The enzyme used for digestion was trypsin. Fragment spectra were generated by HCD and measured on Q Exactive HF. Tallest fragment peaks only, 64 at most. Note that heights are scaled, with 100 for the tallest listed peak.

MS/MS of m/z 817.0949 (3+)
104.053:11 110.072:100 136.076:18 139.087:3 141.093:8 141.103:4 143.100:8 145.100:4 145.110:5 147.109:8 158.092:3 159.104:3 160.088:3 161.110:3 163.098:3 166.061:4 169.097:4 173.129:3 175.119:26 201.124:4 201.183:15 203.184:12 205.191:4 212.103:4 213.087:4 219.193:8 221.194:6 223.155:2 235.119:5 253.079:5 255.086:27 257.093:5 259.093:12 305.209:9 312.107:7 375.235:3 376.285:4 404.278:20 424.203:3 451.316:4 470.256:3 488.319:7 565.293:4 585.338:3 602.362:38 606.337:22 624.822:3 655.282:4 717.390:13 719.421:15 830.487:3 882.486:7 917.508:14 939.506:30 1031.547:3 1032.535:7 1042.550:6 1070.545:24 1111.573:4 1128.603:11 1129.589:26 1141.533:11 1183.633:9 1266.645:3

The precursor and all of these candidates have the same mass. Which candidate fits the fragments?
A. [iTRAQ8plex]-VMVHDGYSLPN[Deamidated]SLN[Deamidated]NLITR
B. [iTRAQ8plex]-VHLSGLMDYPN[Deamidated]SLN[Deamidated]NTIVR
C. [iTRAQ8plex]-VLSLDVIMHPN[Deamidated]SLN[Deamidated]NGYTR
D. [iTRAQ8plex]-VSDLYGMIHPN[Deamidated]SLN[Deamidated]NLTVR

D, namely [iTRAQ8plex]-VSDLYGMIHPN[Deamidated]SLN[Deamidated]NLTVR.

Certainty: very likely
Assignments: 175.119 -> y1, 375.235 -> y3, 488.319 -> y4, 602.362 -> y5, 717.390 -> y6, 830.487 -> y7, 917.508 -> y8, 1032.535 -> y9, 1129.589 -> y10, 565.293 -> y10++, 1266.645 -> y11, 404.278 -> b1, 606.337 -> b3, 719.421 -> b4, 882.486 -> b5, 939.506 -> b6, 1070.545 -> b7, 1183.633 -> b8, 158.092 -> y1-NH3, 585.338 -> y5-NH3, 1111.573 -> y10-H2O, 624.822 -> y11-H2O++, 376.285 -> a1, 1042.550 -> a7, 173.129 -> int(SL-CO), 201.124 -> int(SL), 213.087 -> int(PN[Deamidated]), 235.119 -> int(HP), 104.053 -> immonium M, 110.072 -> immonium H, 136.076 -> immonium Y